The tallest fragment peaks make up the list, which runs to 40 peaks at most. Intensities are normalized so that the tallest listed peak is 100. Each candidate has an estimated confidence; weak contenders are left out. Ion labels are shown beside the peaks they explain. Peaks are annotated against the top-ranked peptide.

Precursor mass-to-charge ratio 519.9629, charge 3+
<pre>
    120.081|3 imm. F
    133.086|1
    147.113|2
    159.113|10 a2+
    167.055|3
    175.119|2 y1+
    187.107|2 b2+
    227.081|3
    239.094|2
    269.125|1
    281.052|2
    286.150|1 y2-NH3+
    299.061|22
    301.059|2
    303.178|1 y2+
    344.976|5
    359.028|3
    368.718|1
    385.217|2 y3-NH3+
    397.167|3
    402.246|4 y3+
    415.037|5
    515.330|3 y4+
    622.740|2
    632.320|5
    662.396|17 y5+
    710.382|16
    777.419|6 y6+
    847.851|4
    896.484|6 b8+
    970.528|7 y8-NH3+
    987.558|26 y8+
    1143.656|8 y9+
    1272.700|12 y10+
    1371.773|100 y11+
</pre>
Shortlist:
1. SVVERPLDFLVQR (99%)
Mods: none | Chemical formula: C70H116N20O20 | Calculated monoisotopic mass: 1556.8675 Da | Precursor mass error: -0.4 ppm | Protein match: Uncharacterized protein (CHLRE_07g319300v5, A0A2K3DIY0) | Species: Chlamydomonas reinhardtii | Order taken from the database: S1-V2, P6-L7

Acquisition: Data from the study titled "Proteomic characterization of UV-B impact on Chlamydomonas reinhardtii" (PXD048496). Source organism: Chlamydomonas reinhardtii. Experimental condition: material: cells, membrane-enriched pellet; treatment: UV-B; time: 16 h; medium: High Salt Medium. Protease used: trypsin. Instrument = Q Exactive HF.